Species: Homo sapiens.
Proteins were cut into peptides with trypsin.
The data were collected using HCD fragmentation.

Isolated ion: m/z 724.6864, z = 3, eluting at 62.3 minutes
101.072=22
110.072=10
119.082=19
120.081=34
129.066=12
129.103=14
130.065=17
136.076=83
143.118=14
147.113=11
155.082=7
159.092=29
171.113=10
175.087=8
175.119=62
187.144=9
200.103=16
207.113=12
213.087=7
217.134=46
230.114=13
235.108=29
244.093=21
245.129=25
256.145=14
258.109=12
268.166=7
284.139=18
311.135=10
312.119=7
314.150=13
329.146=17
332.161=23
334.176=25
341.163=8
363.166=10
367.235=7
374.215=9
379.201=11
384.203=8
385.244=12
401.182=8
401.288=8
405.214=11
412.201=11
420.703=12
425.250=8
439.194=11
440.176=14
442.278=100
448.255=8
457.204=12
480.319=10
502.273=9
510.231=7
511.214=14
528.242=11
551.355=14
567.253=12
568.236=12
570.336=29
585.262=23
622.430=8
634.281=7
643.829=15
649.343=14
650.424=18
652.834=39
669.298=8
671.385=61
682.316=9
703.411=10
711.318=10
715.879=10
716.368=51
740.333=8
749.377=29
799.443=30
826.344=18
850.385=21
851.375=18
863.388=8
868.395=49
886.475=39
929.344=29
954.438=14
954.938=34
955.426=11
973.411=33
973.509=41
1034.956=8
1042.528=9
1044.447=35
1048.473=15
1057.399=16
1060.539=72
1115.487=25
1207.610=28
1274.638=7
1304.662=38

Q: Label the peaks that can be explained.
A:
ion	m/z
y1	175.119
y4	442.278
y5	570.336
y6	671.385
y7	799.443
y8	886.475
y9	973.509
y10	1060.539
y11	1207.610
y12	1304.662
y12^2+	652.834
b2	258.109
b3	329.146
b4	457.204
b5	528.242
b6	585.262
b7	682.316
b8	868.395
y4-NH3	425.250
y10-H2O	1042.528
y12-H2O^2+	643.829
b3-H2O	311.135
b3-NH3	312.119
b4-H2O	439.194
b4-NH3	440.176
b5-H2O	510.231
b5-NH3	511.214
b6-H2O	567.253
b6-NH3	568.236
b8-H2O	850.385
b8-NH3	851.375
a1	101.072
a2	230.114
int AG	129.066
int AV-CO	143.118
int GP	155.082
int AV	171.113
int AQ	200.103
int FS-CO	207.113
int PF-CO	217.134
int FS	235.108
int PF	245.129
int PW-CO	256.145
int PAV	268.166
int PW	284.139
int PFS-H2O	314.150
int PFS	332.161
int GPW	341.163
int AGPW	412.201
int PFSSSQ	634.281
imm F	120.081
imm W	159.092

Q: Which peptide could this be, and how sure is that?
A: QEAQAGPWPFSSSQTQPAVR - 99%

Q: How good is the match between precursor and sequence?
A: The m/z calculates to 724.6871, so the error is -1.0 ppm.

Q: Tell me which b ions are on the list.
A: b2, b3, b4, b5, b6, b7 and b8.

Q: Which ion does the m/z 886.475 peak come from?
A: m/z 886.475, ion y8, the last 8 residues (SQTQPAVR), charge 1+.

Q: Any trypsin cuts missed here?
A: No missed cleavages.